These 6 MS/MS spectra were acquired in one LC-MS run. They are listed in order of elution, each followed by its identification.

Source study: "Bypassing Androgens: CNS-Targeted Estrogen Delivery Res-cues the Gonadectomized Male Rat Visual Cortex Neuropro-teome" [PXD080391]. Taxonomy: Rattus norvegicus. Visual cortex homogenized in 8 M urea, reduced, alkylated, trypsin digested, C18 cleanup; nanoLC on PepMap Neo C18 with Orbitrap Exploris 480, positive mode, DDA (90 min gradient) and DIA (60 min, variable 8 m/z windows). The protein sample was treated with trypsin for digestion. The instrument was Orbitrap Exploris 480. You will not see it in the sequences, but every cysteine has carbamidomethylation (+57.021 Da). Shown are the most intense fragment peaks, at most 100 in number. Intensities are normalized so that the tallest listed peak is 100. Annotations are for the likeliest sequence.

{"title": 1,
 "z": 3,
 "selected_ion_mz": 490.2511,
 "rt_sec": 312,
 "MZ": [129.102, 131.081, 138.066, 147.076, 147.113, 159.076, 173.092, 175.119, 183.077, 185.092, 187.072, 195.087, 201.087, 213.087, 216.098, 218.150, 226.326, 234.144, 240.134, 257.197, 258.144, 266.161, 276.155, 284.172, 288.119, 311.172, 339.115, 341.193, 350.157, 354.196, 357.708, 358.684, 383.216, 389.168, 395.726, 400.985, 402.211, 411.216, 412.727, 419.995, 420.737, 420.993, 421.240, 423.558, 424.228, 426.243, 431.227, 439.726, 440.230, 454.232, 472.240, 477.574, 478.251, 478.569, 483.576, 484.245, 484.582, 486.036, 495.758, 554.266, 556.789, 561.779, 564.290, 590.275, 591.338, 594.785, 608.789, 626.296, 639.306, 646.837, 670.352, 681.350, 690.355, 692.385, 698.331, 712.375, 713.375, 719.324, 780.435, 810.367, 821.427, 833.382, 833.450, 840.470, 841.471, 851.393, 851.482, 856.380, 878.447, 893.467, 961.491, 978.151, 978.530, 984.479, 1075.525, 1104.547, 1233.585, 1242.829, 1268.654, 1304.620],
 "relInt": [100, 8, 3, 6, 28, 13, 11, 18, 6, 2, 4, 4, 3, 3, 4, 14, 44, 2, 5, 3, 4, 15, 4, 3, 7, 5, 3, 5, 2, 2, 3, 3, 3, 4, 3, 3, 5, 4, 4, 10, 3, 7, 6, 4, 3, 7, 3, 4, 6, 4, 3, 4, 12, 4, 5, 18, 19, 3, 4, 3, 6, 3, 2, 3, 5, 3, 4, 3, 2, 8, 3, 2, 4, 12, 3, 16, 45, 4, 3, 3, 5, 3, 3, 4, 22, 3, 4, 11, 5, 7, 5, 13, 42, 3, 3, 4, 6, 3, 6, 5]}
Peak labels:
| m/z | ion |
|---|---|
| 147.113 | y1 +K |
| 218.150 | y2 +A |
| 590.275 | y5 +ENE |
| 719.324 | y6 +E |
| 856.380 | y7 +H |
| 984.479 | y8 +K |
| 556.789 | y9²⁺ +K |
| 1268.654 | y11 +GV |
| 423.558 | y11³⁺ |
| 670.352 | y12²⁺ +A |
| 201.087 | b2 +EA |
| 561.779 | b10²⁺ |
| 626.296 | b11²⁺ +E |
| 129.102 | y1-H2O |
| 183.077 | b2-H2O |
| 431.227 | b8-H2O²⁺ |
| 495.758 | b9-H2O²⁺ |
| 1104.547 | b10-H2O |
| 1233.585 | b11-H2O |
| 1304.620 | b12-H2O |
| 173.092 | a2 |
| 484.245 | prec-H2O³⁺ |
| 484.582 | prec-NH3³⁺ |
Plausible peptides: {"EAGVKKHEENEAK": 0.99}
Modified residues: none | Calculated monoisotopic mass: 1467.7318 Da | Error: -0.2 ppm | Source protein: Early endosome antigen 1 (Eea1, A0A8I6AIN6)

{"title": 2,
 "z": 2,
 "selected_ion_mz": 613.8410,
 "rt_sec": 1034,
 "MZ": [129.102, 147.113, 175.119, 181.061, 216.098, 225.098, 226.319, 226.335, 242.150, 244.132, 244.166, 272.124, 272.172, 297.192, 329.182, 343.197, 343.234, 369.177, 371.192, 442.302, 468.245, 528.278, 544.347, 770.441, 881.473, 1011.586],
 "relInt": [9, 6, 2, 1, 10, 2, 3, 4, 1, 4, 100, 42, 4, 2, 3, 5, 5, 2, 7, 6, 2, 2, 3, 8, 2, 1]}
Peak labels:
| m/z | ion |
|---|---|
| 147.113 | y1 +K |
| 544.347 | y5 |
| 770.441 | y7 +PE |
| 1011.586 | y9 +LQ |
| 216.098 | b2 +SQ |
| 329.182 | b3 +L |
| 129.102 | y1-H2O |
| 881.473 | y8-NH3 |
Plausible peptides: {"SQLQPEPAKTK": 0.90}
Modified residues: none | Calculated monoisotopic mass: 1225.6667 Da | Error: +0.6 ppm

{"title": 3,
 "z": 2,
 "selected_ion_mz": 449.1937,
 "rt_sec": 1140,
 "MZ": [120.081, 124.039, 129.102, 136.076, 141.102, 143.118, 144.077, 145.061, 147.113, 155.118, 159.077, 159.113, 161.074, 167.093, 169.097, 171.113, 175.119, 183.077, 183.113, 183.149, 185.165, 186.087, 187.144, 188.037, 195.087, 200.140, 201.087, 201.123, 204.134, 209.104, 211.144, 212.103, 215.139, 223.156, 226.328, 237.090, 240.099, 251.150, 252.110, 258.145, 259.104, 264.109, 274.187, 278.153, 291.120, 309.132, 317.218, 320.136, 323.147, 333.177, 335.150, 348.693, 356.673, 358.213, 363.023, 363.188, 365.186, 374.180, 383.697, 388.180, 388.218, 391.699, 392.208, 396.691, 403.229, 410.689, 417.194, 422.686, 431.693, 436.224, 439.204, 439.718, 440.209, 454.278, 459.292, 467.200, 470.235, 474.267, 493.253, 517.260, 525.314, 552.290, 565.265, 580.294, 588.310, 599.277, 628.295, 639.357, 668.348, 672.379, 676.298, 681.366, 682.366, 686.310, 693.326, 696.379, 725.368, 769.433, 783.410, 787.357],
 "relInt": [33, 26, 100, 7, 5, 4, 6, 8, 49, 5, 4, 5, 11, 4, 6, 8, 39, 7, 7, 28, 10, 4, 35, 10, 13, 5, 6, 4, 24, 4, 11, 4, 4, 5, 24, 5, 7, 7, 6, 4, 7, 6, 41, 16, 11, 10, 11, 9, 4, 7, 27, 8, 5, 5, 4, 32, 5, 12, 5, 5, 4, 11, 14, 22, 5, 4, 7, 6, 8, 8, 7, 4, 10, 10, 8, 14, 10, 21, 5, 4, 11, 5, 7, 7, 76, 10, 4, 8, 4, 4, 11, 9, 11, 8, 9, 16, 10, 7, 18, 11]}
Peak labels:
| m/z | ion |
|---|---|
| 147.113 | y1 +K |
| 278.153 | y2 +M |
| 365.186 | y3 +S |
| 436.224 | y4 +A |
| 565.265 | y5 +E |
| 693.326 | y6 +Q |
| 129.102 | y1-H2O |
| 676.298 | y6-NH3 |
| 417.194 | prec-CH4SO²⁺ |
Plausible peptides: {"GM(+15.99)QEASMK": 0.90}
Modified residues: oxidation on M2 | Calculated monoisotopic mass: 896.3732 Da | Error: -0.4 ppm | Source protein: Amphiphysin (Amph, O08838)
Further peaks fit a co-eluting peptide: KAPIFTSEHGEK, charge 3, m/z 448.57; its peaks: b2 200.140, y3 333.177, y4 470.235, y5 599.277, y6 686.310, y7 787.357

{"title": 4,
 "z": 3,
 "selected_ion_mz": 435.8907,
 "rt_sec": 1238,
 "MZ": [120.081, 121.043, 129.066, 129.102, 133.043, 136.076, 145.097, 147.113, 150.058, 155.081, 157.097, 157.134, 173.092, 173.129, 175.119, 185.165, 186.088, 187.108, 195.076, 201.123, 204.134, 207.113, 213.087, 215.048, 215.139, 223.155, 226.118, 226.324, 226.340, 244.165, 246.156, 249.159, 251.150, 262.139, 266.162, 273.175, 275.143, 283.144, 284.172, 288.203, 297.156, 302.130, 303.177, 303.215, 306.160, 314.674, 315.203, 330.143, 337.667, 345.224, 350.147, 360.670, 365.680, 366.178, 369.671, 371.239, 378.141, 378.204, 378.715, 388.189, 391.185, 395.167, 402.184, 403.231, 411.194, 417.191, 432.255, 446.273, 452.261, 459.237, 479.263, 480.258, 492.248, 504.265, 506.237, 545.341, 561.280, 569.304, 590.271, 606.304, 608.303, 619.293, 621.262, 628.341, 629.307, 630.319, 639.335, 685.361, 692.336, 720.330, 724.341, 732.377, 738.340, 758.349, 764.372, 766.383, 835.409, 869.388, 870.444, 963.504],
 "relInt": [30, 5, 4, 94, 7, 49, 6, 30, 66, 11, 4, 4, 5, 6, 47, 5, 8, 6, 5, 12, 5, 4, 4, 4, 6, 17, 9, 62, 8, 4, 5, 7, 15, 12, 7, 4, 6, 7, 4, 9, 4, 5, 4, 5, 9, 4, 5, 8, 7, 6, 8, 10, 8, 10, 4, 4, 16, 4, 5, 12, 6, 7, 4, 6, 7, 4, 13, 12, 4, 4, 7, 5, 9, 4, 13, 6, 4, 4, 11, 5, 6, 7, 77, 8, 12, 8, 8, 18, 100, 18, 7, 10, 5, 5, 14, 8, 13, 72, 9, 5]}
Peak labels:
| m/z | ion |
|---|---|
| 175.119 | y1 +R |
| 246.156 | y2 +A |
| 345.224 | y3 +V |
| 446.273 | y4 +T |
| 606.304 | y5 +C |
| 764.372 | y7 +AS |
| 835.409 | y8 +A |
| 963.504 | y9 +K |
| 133.043 | imm C(cam) |
Plausible peptides: {"LNDKAASCTVAR": 0.90}
Modified residues: only the fixed ones | Calculated monoisotopic mass: 1304.6507 Da | Error: -0.3 ppm | Source protein: 55 kDa erythrocyte membrane protein (Mpp1, Q6F6B2)

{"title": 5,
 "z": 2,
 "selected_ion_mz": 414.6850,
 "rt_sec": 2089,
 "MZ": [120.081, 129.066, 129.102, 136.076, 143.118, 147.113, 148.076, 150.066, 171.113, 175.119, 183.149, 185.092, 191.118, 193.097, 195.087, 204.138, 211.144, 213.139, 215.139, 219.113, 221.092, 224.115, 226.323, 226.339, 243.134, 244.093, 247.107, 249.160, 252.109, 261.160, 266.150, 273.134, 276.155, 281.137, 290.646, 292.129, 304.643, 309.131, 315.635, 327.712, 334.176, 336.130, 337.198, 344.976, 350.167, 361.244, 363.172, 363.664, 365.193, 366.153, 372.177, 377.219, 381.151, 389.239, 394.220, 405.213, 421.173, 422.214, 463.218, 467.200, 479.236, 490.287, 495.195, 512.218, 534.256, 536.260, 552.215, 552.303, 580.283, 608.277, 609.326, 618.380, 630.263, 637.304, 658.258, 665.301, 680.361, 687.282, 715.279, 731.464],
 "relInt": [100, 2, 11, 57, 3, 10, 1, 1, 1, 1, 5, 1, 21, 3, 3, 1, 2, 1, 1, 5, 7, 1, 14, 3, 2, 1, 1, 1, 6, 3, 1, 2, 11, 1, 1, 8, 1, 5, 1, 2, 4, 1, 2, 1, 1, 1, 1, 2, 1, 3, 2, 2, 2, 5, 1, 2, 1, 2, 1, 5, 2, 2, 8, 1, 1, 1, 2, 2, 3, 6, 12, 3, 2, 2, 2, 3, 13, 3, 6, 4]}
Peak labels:
| m/z | ion |
|---|---|
| 147.113 | y1 +K |
| 204.138 | y2 +G |
| 463.218 | y5 +GDS |
| 195.087 | b2 +HG |
| 252.109 | b3 +G |
| 309.131 | b4 +G |
| 366.153 | b5 +G |
| 129.102 | y1-H2O |
| 224.115 | a3 |
| 281.137 | a4 |
Plausible peptides: {"HGGGGGDSGK": 0.90}
Modified residues: none | Calculated monoisotopic mass: 827.3522 Da | Error: +3.9 ppm | Source protein: Voltage-gated potassium channel KCNC3 (Kcnc3, Q01956)
Further peaks fit a co-eluting peptide: FAGYIEK, charge 2, m/z 414.22; its peaks: b2 219.113, y2 276.155, y3 389.239, y4 552.303, y5 609.326, y6 680.361

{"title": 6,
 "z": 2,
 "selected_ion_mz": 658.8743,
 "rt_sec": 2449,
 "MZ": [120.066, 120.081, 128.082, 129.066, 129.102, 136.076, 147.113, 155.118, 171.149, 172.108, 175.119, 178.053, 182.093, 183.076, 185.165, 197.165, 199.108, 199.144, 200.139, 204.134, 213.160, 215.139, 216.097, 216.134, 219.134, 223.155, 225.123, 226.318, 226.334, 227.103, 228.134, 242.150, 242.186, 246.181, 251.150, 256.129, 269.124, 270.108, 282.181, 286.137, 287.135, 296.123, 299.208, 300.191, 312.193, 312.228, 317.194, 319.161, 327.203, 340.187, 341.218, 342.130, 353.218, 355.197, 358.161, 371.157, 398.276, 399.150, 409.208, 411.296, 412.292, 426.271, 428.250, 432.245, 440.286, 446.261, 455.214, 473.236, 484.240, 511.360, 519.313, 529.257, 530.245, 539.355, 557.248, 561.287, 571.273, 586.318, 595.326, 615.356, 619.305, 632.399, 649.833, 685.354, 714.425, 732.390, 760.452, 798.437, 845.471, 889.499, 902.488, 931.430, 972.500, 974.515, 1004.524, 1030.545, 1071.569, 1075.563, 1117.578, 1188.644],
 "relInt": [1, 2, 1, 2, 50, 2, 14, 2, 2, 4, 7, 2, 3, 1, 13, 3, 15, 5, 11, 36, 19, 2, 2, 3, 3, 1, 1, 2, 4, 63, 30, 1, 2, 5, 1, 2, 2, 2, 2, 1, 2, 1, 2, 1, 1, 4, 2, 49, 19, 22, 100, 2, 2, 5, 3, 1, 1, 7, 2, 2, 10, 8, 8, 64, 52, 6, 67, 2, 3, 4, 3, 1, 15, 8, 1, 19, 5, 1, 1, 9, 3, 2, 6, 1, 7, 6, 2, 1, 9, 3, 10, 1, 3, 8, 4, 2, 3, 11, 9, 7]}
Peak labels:
| m/z | ion |
|---|---|
| 147.113 | y1 +K |
| 246.181 | y2 +V |
| 519.313 | y5 +SSV |
| 632.399 | y6 +L |
| 760.452 | y7 +Q |
| 889.499 | y8 +E |
| 1004.524 | y9 +D |
| 1075.563 | y10 +A |
| 1188.644 | y11 +L |
| 242.186 | b2 +KL |
| 428.250 | b4 +AD |
| 685.354 | b6 +EQ |
| 798.437 | b7 +L |
| 972.500 | b9 +SS |
| 1071.569 | b10 +V |
| 129.102 | y1-H2O |
| 586.318 | y11-NH3²⁺ |
Plausible peptides: {"KLADEQLSSVVK": 0.90}
Modified residues: none | Calculated monoisotopic mass: 1315.7347 Da | Error: -0.5 ppm